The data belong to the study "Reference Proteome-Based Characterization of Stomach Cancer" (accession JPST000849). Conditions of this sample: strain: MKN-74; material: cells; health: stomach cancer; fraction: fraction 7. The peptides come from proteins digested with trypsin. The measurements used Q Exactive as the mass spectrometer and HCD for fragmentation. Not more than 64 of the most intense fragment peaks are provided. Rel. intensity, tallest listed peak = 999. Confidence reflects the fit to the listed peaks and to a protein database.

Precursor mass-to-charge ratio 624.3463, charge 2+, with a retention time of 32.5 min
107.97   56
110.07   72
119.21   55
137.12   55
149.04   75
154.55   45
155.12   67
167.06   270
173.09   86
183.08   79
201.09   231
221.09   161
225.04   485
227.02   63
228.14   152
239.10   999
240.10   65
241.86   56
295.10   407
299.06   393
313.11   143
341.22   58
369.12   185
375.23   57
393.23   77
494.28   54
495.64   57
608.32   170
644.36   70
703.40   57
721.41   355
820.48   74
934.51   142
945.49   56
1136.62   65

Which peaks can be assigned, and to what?
393.23 y3+ +HTK[+8.0142], 494.28 y4+ +T, 608.32 y5+ +N, 721.41 y6+ +I, 820.48 y7+ +V, 934.51 y8+ +N, 201.09 b2+ +EA, 137.12 y1-H2O+, 375.23 y3-H2O+, 703.40 y6-H2O+, 183.08 b2-H2O+, 173.09 a2+, 110.07 H immonium

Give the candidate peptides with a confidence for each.
1. EALNVINTHTK[+8.0142] | 99%

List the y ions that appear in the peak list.
y3, y4, y5, y6, y7 and y8.

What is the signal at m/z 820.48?
mz=820.48; ion=y7+; description=the last 7 residues (VINTHTK), charge 1+

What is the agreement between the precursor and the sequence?
The calculated m/z is 624.3453, so the error is +1.6 ppm.